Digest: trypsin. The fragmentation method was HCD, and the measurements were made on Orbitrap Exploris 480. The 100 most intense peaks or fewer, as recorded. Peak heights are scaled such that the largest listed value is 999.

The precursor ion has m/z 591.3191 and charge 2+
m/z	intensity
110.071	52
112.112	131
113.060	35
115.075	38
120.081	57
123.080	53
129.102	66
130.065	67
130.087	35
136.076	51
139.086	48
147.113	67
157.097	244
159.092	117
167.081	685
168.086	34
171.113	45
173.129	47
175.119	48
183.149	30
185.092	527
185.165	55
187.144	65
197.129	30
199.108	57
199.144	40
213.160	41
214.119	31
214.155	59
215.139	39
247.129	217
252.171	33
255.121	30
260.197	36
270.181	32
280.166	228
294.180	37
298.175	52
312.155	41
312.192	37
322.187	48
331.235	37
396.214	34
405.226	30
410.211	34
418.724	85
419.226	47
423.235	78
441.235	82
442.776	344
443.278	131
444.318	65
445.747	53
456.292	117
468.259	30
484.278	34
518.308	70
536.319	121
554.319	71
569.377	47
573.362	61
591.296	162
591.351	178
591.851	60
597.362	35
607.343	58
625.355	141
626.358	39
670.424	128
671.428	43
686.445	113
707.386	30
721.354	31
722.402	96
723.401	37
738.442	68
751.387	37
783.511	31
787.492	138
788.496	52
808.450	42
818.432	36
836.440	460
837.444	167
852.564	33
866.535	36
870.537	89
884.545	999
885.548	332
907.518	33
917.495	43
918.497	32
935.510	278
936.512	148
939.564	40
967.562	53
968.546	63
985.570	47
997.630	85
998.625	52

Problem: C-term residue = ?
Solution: Aspartate [D].

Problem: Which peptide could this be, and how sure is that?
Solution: AIHTLWNVLD - almost certain

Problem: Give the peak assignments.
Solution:
110.071	H immonium
159.092	W immonium
247.129	y2+
322.187	b3+
405.226	b4-H2O+
410.211	b7-NH3++
418.724	b7++
419.226	b7++ iso1
423.235	b4+
468.259	b8++
518.308	b5-H2O+
536.319	b5+
722.402	b6+
723.401	b6+ iso1
808.450	a7+
818.432	b7-H2O+
836.440	b7+
837.444	b7+ iso1
907.518	a8+
917.495	b8-H2O+
918.497	b8-H2O+ iso1
935.510	b8+
936.512	b8+ iso1